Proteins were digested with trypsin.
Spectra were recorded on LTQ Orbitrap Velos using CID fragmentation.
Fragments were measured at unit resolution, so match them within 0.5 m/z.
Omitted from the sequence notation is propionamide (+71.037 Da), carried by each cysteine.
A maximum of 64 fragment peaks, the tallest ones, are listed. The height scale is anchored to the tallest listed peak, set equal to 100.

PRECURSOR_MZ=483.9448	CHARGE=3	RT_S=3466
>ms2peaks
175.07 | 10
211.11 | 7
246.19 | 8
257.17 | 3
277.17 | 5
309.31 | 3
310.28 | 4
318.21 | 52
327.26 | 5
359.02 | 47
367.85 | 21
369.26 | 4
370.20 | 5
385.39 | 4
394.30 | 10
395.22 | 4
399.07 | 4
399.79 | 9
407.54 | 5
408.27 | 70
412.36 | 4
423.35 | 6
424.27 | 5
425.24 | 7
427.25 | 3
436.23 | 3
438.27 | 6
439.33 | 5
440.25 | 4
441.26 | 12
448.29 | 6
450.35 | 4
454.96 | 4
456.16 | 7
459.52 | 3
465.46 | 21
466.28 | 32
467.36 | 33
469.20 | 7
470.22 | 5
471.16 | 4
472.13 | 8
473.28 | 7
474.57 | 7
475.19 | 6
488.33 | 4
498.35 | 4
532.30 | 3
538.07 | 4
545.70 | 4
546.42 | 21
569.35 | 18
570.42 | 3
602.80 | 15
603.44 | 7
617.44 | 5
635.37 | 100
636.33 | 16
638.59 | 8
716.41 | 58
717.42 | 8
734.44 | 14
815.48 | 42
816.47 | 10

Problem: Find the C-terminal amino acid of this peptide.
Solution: It is arginine (R).

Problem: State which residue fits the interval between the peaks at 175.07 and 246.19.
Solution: With a residue mass of 71.04, alanine (A) matches the gap of 71.12.

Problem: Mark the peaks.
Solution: {"y1": 175.07, "y2": 246.19, "y4": 488.33, "y5": 635.37, "y5 2+": 318.21, "y6": 734.44, "y6 2+": 367.85, "y7 2+": 441.26, "b4": 427.25, "b5": 498.35, "b6": 569.35, "b7": 716.41, "b7 2+": 359.02, "b8": 815.48, "b8 2+": 408.27, "b10 2+": 546.42, "b11 2+": 602.80, "b12 2+": 638.59, "b6 13C": 570.42, "y5 13C": 636.33, "b7 13C": 717.42, "b8 13C": 816.47}

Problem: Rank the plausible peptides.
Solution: KINAAAFVFEIAR (99%)

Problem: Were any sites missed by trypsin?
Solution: The enzyme failed to cut after K1, giving a count of 1.

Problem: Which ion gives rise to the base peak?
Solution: The peak at m/z 635.37 is assigned to y5, which represents the last 5 residues (FEIAR), charge 1+.

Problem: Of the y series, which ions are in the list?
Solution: y1, y2, y4, y5, y6 and y7.